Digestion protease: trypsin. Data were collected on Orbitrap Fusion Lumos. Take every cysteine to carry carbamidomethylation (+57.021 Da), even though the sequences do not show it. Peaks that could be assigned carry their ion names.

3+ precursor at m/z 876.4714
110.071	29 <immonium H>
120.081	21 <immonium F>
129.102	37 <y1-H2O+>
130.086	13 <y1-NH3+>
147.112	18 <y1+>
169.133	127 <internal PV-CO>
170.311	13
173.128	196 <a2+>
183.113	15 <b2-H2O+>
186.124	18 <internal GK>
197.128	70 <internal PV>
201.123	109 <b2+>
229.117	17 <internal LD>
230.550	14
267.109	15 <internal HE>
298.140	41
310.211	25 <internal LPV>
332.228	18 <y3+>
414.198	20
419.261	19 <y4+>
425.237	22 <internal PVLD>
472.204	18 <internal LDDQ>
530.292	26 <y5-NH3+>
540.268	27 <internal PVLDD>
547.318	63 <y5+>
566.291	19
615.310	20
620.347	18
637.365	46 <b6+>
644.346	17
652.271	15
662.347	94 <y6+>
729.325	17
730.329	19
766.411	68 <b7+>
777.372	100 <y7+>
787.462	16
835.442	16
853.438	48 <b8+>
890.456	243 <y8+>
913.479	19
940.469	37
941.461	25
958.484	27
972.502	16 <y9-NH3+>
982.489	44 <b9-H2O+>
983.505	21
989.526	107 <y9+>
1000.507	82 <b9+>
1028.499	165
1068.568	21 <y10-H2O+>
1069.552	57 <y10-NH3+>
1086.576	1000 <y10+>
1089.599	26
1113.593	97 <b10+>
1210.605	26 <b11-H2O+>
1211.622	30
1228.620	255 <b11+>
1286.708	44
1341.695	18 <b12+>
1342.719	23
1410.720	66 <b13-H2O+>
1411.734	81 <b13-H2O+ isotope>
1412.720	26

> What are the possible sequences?
TVSLVHESFLDLSLPVLDDQSGKK (prob. 99%)

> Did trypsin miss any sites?
1, C-terminal to K23.